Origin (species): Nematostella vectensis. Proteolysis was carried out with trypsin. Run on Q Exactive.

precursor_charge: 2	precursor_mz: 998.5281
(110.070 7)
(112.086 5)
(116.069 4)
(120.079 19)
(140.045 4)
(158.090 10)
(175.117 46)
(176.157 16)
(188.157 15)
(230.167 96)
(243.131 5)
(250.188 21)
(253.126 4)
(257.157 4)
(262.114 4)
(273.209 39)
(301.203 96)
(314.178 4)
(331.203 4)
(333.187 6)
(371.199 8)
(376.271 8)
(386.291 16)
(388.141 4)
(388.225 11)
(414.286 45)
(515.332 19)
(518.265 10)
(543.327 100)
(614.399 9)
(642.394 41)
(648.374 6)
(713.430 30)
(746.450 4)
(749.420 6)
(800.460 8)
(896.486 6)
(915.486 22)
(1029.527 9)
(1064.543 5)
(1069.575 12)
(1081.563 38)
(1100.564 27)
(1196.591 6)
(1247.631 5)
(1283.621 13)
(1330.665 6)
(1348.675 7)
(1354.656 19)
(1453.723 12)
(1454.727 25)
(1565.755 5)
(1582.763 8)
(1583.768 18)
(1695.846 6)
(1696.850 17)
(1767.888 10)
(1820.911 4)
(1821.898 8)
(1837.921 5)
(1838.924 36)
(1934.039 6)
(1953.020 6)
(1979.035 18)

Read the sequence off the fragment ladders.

The neutral mass is 1995.042 Da for the 2+ precursor at m/z 998.5281.

y series read C-terminus first; origin at water plus a proton (19.018):
y1 175.117: +156.099 = R
y ion 331.203: +156.086 = a gap that may be R, or G + V (this step gives no order)
y ion 388.225: +57.022 = G
y ion 648.374: +260.149 = a gap that may be F + L/I (this step gives no order)
y ion 749.420: +101.046 = T
y ion 896.486: +147.066 = F
y ion 1081.563: +185.077 = a gap that may be A + N, or G + Q (this step gives no order)
y ion 1196.591: +115.028 = D
y ion 1283.621: +87.030 = S
y ion 1354.656: +71.035 = A
y ion 1453.723: +99.067 = V
y ion 1582.763: +129.040 = E
y ion 1695.846: +113.083 = L/I
From the final y ion to the full peptide (MH+): 300.20 = A with the terminal +229.16

b ions, from the N-terminus, starting at a proton (1.007):
b1 301.203: +300.196 = A with the terminal +229.16
b2 414.286: +113.083 = L/I
b3 543.327: +129.041 = E
b4 642.394: +99.067 = V
b5 713.430: +71.036 = A
b6 800.460: +87.030 = S
b7 915.486: +115.026 = D
b8 1029.527: +114.041 = N
b9 1100.564: +71.037 = A
b10 1247.631: +147.067 = F
b11 1348.675: +101.044 = T

Sequence with mass gaps: (+229.16)-ALEVASDNAFT<260.149>G<156.086>R. Mass does not tell L from I, so L stands for either.

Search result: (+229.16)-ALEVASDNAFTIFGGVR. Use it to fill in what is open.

IF weighs 260.152, for the gap of 260.149.
GV weighs 156.090, for the gap of 156.086.
Peptide mass: 1995.063 Da (calculated).

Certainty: highly likely, 90%
Fragment annotation: imm R-NH3 at 112.09, imm F at 120.08, y1-NH3 at 158.09, y1 at 175.12, whole tag at 230.17, int LE at 243.13, y2-NH3 at 257.16, int FGG at 262.11, a1 at 273.21, b1 at 301.20, y3-NH3 at 314.18, y3 at 331.20, y4-NH3 at 371.20, a2 at 386.29, int ASDN at 388.14, y4 at 388.23, b2 at 414.29, a3 at 515.33, y5-NH3 at 518.27, b3 at 543.33, a4 at 614.40, b4 at 642.39, y6 at 648.37, b5 at 713.43, y7 at 749.42, b6 at 800.46, y8 at 896.49, b7 at 915.49, b8 at 1029.53, y10-NH3 at 1064.54, y10 at 1081.56, b9 at 1100.56, y11 at 1196.59, b10 at 1247.63, y12 at 1283.62, b11-H2O at 1330.67, b11 at 1348.68, y13 at 1354.66, y14 at 1453.72, y15 at 1582.76, y16 at 1695.85